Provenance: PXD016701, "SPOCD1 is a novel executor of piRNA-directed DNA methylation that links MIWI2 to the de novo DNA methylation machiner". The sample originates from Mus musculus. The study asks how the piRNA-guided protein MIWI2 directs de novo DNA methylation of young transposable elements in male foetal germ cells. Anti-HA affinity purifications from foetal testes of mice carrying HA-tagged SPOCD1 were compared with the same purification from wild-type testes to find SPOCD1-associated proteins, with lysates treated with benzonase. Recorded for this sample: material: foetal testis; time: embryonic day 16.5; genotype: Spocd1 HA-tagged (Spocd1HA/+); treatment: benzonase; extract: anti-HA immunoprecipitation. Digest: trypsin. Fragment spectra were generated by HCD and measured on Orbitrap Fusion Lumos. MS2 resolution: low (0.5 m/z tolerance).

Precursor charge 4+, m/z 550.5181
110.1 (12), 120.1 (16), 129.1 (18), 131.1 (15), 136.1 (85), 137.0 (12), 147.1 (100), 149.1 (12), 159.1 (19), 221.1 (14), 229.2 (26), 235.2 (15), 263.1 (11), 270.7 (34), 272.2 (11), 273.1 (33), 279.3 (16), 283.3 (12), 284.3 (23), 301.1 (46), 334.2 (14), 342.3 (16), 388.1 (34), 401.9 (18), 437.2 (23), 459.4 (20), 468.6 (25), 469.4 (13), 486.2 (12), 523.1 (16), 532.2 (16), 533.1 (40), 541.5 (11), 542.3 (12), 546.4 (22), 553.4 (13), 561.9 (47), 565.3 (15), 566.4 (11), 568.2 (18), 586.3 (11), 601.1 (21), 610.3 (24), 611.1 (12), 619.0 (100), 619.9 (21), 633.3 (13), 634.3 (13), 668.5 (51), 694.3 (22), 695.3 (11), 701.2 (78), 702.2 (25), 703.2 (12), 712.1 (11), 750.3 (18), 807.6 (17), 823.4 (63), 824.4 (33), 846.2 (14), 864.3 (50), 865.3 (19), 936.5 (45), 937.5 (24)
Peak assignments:
y4+: 565.3
y4++: 283.3
y5+ +E: 694.3
y6+ +E: 823.4
y7+ +L: 936.5
y8++ +W: 561.9
y9++ +N: 619.0
y10++ +V: 668.5
y12++ +DY: 807.6
b2+ +HY: 301.1
b3+ +S: 388.1
b5+ +PT: 586.3
b6+ +D: 701.2
b7+ +Y: 864.3
b5-H2O+: 568.2
b7-H2O+: 846.2
a2+: 273.1
immonium Y: 136.1
immonium W: 159.1
y5+ isotope: 695.3
b6+ isotope: 702.2
y6+ isotope: 824.4
b7+ isotope: 865.3
y7+ isotope: 937.5
Assignment: HYSPTDYVNWLEEYKVR
Certainty: near certain, 99%
Close rivals: none
Precursor mass error: +0.0 ppm
Share of listed intensity explained: 53%
Bond coverage: 11 of 16
Protein: F-box only protein 21 (Fbxo21, Q8VDH1)
Taxon: Mus musculus
Observed mass: 2198.043 Da
Residues whose order the peaks leave open: H1-Y2, P4-T5, Y14-R17